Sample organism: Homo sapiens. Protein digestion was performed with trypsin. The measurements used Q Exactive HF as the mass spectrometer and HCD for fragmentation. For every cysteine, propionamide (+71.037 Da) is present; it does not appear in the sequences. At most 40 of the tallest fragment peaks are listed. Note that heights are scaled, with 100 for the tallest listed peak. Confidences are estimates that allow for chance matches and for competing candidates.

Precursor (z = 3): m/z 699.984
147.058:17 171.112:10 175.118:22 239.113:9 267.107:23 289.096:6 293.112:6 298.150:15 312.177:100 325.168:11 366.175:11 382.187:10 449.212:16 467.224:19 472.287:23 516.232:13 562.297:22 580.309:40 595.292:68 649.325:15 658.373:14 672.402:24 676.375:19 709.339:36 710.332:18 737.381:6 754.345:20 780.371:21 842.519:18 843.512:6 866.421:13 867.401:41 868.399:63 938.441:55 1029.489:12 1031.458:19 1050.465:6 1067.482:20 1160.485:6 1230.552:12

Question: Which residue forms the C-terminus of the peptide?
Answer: Arginine (R).

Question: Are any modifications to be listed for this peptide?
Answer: The answer is no.

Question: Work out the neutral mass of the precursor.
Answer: Take the m/z, subtract 1.00728, multiply what remains by 3, and you get 2096.930 Da.

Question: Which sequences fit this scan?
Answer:
- HEVTICNYEASANPADHR: 0.99

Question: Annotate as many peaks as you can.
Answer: y1 at 175.118 | a2 at 239.113 | b2 at 267.107 | CN internal at 289.096 | YE internal at 293.112 | y5^2 at 298.150 | y2 at 312.177 | b3 at 366.175 | b4-18 at 449.212 | b4 at 467.224 | b8^2 at 516.232 | b5-18 at 562.297 | b5 at 580.309 | y5 at 595.292 | y6 at 709.339 | b6 at 754.345 | y7 at 780.371 | y8 at 867.401 | b7 at 868.399 | y9 at 938.441 | b8 at 1031.458 | y10-17 at 1050.465 | y10 at 1067.482 | y11 at 1230.552

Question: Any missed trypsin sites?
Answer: No site was missed.

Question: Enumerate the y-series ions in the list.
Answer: y1, y2, y5, y6, y7, y8, y9, y10 and y11.